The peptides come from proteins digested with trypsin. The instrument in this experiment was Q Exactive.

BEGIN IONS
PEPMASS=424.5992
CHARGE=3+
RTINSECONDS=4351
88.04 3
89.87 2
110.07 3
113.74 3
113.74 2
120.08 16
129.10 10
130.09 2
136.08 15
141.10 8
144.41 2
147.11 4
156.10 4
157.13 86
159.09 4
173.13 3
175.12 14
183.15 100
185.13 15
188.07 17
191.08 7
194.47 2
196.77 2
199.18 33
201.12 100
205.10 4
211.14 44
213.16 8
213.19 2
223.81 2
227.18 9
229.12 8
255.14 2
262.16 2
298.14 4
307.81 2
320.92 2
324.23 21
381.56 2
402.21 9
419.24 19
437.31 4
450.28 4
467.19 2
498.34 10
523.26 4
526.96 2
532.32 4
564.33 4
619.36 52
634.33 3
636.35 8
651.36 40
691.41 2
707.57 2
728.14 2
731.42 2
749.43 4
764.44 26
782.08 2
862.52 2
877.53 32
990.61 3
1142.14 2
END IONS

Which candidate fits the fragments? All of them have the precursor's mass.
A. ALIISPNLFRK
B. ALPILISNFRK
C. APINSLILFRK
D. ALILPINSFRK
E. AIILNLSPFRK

Candidate B, ALPILISNFRK. Matched b and y ions: 3 for A, 8 for B, 3 for C, 5 for D and 3 for E.

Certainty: secure
Fragment matches:
ion	m/z
a2	157.13
y5	651.36
y7	877.53
y6	764.44
int(LPI)	324.23
Imm-F	120.08
b2	185.13
y1-H2O	129.10
y1	147.11
y4	564.33
int(LPIL)	437.31
y3	450.28
y8	990.61
y5-NH3	634.33
y1-NH3	130.09